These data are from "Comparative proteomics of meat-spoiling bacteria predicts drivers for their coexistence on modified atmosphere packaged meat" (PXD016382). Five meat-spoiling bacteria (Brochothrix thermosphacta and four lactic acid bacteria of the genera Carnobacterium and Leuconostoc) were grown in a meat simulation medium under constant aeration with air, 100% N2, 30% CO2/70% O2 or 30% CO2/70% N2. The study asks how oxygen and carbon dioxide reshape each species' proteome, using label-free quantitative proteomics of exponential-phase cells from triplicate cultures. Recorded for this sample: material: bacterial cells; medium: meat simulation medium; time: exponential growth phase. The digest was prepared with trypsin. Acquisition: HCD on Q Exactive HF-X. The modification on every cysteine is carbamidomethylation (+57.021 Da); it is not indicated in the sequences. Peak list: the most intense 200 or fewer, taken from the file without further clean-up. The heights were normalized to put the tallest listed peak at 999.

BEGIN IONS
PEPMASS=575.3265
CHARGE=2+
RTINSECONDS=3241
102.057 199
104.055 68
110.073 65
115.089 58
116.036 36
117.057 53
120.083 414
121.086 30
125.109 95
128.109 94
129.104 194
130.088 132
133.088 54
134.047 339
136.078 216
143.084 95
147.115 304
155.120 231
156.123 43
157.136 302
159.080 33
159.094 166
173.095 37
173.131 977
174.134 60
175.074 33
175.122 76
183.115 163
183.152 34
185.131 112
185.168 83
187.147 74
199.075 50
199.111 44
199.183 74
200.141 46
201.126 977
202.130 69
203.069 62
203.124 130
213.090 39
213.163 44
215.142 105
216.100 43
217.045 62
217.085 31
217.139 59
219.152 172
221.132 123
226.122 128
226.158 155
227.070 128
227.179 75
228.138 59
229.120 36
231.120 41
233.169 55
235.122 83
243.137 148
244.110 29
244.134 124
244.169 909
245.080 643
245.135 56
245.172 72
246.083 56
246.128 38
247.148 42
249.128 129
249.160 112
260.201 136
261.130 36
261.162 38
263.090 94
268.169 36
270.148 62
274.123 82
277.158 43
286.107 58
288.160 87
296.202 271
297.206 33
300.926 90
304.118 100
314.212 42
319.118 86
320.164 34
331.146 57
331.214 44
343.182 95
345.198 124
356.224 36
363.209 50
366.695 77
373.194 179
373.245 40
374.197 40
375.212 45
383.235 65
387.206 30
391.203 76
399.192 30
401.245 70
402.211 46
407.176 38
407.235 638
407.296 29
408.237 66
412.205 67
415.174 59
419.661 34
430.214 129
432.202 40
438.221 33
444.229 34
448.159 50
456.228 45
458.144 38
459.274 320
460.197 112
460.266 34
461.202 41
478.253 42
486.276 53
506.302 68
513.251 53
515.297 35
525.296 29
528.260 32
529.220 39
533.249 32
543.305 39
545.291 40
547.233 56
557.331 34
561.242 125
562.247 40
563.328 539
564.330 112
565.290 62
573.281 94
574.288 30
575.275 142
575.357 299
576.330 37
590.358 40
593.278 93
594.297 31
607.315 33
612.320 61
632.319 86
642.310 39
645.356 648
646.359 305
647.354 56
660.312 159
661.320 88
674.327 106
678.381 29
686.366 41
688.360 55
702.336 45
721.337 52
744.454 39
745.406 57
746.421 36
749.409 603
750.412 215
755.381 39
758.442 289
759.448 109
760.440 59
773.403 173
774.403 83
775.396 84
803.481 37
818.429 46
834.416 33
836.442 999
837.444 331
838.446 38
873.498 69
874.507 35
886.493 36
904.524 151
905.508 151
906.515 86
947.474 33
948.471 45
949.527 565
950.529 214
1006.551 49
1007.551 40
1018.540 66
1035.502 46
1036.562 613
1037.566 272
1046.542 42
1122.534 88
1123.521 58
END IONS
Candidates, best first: {"LSLSWGVYPK": 0.99}
Calculated mass: 1148.6230 Da; Matched intensity: 45%; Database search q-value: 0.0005; Organism: Brochothrix thermosphacta; Neutral mass: 1148.638 Da; Peptide ends: one end was not made by the enzyme
Labelled peaks:
| m/z | ion |
|---|---|
| 129.104 | y1-H2O |
| 130.088 | y1-NH3 |
| 136.078 | immonium Y |
| 147.115 | y1 |
| 159.094 | immonium W |
| 173.131 | a2 |
| 174.134 | a2 iso1 |
| 183.115 | b2-H2O |
| 201.126 | b2 |
| 202.130 | b2 iso1 |
| 226.158 | y2-H2O |
| 244.110 | WG internal |
| 244.169 | y2 |
| 245.172 | y2 iso1 |
| 246.128 | SW-CO internal |
| 270.148 | SLS-H2O internal |
| 274.123 | SW internal |
| 288.160 | SLS internal |
| 296.202 | b3-H2O |
| 297.206 | b3-H2O iso1 |
| 314.212 | b3 |
| 320.164 | GVY internal |
| 331.146 | SWG internal |
| 343.182 | WGV internal |
| 366.695 | y6-NH3++ |
| 375.212 | y6++ |
| 383.235 | b4-H2O |
| 387.206 | LSW internal |
| 401.245 | b4 |
| 407.235 | y3 |
| 408.237 | y3 iso1 |
| 430.214 | SWGV internal |
| 444.229 | LSWG internal |
| 506.302 | y4 |
| 563.328 | y5 |
| 564.330 | y5 iso1 |
| 749.409 | y6 |
| 750.412 | y6 iso1 |
| 818.429 | y7-H2O |
| 836.442 | y7 |
| 837.444 | y7 iso1 |
| 838.446 | y7 iso2 |
| 949.527 | y8 |
| 950.529 | y8 iso1 |
| 1036.562 | y9 |
| 1037.566 | y9 iso1 |